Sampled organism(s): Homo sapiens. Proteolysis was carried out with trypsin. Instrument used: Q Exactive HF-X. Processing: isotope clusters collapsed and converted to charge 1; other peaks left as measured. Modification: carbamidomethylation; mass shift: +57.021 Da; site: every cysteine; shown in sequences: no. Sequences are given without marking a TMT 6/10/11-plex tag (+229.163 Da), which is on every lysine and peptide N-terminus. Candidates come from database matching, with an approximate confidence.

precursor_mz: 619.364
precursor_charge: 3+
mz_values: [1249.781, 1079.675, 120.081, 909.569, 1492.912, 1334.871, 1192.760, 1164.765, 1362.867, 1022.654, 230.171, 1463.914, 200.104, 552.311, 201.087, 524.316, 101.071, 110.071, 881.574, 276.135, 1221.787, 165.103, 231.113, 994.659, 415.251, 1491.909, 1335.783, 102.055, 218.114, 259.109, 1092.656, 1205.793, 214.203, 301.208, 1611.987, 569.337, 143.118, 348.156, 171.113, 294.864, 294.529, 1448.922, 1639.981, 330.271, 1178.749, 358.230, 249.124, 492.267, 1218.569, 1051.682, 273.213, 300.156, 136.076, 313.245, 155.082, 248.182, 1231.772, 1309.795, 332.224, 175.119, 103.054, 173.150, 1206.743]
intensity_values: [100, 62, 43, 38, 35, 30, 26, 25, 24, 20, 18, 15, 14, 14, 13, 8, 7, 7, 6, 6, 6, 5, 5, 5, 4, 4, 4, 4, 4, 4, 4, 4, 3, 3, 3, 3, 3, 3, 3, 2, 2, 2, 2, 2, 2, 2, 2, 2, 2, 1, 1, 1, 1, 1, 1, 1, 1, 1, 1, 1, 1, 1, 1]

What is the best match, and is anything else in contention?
{"AGGHKLGLGLEFQA": "99%"}

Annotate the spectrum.
101.071 imm(Q) | 102.055 imm(E) | 110.071 imm(H) | 120.081 imm(F) | 143.118 internal-LG-CO | 171.113 internal-LG | 200.104 y2-H2O | 201.087 y2-NH3 | 218.114 y2 | 230.171 intact tag | 273.213 a1 | 276.135 internal-FQ | 300.156 internal-GLE | 301.208 b1 | 348.156 y3-NH3 | 358.230 b2 | 415.251 b3 | 524.316 a4 | 552.311 b4 | 881.574 a5 | 909.569 b5 | 994.659 a6 | 1022.654 b6 | 1051.682 a7 | 1079.675 b7 | 1164.765 a8 | 1192.760 b8 | 1221.787 a9 | 1231.772 b9-H2O | 1249.781 b9 | 1334.871 a10 | 1362.867 b10 | 1463.914 a11 | 1491.909 b11

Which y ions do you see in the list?
y2.

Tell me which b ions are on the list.
b1, b2, b3, b4, b5, b6, b7, b8, b9, b10 and b11.